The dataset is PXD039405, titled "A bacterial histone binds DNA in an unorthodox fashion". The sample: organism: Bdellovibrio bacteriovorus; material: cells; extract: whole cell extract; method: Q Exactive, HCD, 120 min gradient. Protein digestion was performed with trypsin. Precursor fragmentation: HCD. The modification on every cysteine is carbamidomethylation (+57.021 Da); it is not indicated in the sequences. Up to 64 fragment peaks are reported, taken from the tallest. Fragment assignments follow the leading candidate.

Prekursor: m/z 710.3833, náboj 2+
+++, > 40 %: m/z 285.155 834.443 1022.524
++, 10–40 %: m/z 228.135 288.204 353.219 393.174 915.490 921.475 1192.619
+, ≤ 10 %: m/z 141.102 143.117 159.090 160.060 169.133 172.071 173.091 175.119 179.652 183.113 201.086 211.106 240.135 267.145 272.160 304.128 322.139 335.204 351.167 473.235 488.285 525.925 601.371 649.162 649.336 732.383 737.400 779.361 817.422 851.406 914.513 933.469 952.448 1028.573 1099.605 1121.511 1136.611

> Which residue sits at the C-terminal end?
R (arginine).

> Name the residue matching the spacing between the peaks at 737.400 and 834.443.
Between the peaks lies a gap of 97.043, matching proline (P), for which the residue mass is 97.053.

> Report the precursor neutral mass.
1418.752 Da; that is (m/z − 1.00728) times 2.

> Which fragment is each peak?
175.119: y1 +R; 288.204: y2 +L; 737.400: y6; 834.443: y7 +P; 921.475: y8 +S; 1022.524: y9 +T; 1192.619: y11 +GI; 228.135: b2 +IN; 285.155: b3 +G; 817.422: y7-NH3; 211.106: b2-NH3; 267.145: b3-H2O; 172.071: internal-NG; 272.160: internal-GIT

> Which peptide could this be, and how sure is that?
INGITSPNAYTLR - 99%

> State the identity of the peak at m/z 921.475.
The ion observed at m/z 921.475 is y8. It represents the last 8 residues (SPNAYTLR), charge 1+.

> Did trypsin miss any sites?
Missed sites: 0.